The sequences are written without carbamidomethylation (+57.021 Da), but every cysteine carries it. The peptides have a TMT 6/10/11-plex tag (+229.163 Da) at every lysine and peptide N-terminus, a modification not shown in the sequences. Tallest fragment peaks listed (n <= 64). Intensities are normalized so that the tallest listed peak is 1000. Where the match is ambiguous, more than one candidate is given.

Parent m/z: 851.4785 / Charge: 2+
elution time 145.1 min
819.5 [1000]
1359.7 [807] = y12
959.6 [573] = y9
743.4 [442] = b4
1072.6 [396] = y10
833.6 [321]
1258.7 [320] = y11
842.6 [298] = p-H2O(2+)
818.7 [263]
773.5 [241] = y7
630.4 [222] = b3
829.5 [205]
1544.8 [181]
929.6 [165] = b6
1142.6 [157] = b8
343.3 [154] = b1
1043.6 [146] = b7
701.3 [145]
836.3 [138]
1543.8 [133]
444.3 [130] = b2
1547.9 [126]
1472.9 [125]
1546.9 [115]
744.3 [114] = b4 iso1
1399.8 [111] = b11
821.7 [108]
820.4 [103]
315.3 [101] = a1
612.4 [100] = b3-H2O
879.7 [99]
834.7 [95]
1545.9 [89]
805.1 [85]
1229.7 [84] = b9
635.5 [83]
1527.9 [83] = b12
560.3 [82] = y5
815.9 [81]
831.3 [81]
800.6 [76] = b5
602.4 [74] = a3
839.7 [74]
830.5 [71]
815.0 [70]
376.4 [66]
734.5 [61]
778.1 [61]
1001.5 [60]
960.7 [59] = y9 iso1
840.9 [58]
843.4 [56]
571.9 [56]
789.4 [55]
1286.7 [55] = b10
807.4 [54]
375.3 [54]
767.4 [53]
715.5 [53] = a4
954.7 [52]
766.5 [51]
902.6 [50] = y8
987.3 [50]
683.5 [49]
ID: ITWIGENVSGLQR, 99%
Modifications: only the fixed ones
Molecular formula: C73[13C]4H125N20[15N]O22
Monoisotopic mass: 1700.9413 Da
Error: +0.7 ppm
Intensity explained: 52%
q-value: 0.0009
Organism: Homo sapiens
Observed mass: 1700.942 Da
Specificity: one end was not made by the enzyme
Residues the ladder does not order: none

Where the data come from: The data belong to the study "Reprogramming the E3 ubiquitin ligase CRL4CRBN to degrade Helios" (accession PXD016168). Source organism: Homo sapiens. Recorded for this sample: run type: fraction series; strain: Jurkat; material: cells; health: T-cell acute lymphoblastic leukemia cell line; time: 4 hours; tmt channels: vehicle (DMSO) x3, ALV1 1 µM, ALV2 1 µM; fraction: 22. The proteins were cleaved with trypsin. Fragmentation: CID; instrument: Orbitrap Fusion Lumos. Fragment tolerance: 0.5 m/z.